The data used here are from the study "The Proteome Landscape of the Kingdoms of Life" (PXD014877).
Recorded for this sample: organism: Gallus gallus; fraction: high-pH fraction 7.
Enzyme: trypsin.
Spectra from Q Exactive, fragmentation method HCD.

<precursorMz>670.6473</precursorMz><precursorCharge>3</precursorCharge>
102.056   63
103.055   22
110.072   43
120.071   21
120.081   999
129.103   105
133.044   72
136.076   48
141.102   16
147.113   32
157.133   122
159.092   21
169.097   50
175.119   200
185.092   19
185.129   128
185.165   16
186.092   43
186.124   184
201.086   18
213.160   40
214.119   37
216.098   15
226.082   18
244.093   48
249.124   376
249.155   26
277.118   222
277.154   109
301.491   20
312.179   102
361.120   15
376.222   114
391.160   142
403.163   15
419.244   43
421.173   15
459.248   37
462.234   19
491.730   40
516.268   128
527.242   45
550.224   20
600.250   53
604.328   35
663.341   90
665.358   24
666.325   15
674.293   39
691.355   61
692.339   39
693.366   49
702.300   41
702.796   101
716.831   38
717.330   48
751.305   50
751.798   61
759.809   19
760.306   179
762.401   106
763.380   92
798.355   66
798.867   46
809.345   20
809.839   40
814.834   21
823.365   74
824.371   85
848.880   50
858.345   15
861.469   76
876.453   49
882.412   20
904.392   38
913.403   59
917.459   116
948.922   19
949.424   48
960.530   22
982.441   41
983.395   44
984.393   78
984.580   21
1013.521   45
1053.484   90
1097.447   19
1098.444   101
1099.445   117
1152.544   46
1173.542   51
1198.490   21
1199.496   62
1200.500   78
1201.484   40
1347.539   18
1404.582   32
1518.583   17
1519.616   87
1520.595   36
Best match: LAETYC(cam)VC(cam)HLATGDMLR [high, 99%]
Modified residues: carbamidomethylation on C6 and carbamidomethylation on C8 | Chemical formula: C84H136N24O27S3 | Error: +1.6 ppm | Explained intensity: 21% | Bond coverage: 12 of 16 | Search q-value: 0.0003 | Source protein: Adenylate kinase 2, mitochondrial (AK2, A0A8V0Z310) | Location: 42-58 | Organism: Gallus gallus | Measured neutral mass: 2008.920 Da | Residues whose order the peaks leave open: C6-V7, T12-D14, M15-L16
Fragment assignments: 175.12 y1; 419.24 y3; 692.34 y6; 763.38 y7; 876.45 y8; 1013.52 y9; 1173.54 y10; 716.83 y12++; 798.36 y13++; 848.88 y14++; 913.40 y15++; 948.92 y16++; 185.13 b2; 516.27 y4-H2O; 904.39 y15-H2O++; 157.13 a2; 102.06 imm(E); 110.07 imm(H); 133.04 imm(C(cam)); 136.08 imm(Y); 717.33 y12++ M+1